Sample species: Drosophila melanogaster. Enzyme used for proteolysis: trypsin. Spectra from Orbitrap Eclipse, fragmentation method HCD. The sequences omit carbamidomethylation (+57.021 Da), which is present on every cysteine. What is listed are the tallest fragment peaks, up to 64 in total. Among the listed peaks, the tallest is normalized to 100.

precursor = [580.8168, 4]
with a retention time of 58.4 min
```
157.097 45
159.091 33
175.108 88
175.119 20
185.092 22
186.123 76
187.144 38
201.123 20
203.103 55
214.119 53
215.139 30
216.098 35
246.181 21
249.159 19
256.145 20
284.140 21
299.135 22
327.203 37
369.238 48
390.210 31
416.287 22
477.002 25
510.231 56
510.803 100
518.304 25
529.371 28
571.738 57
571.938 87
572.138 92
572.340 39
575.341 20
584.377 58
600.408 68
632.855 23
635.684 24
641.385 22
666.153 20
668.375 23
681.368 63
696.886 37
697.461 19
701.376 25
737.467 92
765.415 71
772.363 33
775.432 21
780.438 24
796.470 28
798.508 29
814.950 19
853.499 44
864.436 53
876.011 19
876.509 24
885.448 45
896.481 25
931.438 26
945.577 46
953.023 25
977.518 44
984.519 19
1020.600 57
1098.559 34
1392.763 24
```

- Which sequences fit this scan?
  TTNVLYVHGSIDPWHALGLVK - high

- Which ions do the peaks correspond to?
  - immonium W, 159.091
- a(2), 175.108
- b(2)-H2O, 185.092
- b(2), 203.103
- y(2), 246.181
- b(3)-H2O, 299.135
- int. NVL, 327.203
- y(7) 2+, 369.238
- y(4), 416.287
- y(9) 2+, 510.803
- y(5), 529.371
- y(6), 600.408
- y(17) 3+, 635.684
- y(12) 2+, 668.375
- y(13) 2+, 696.886
- y(7), 737.467
- y(14) 2+, 765.415
- y(15) 2+, 814.950
- y(16) 2+, 896.481
- y(17) 2+, 953.023
- y(9), 1020.600
- y(13), 1392.763
Likely interfering peptide: ITFTLPLINK, charge 2, m/z 580.36; its peaks: b(2) 215.139, y(5) 584.377, y(6) 697.461, y(7) 798.508, y(8) 945.577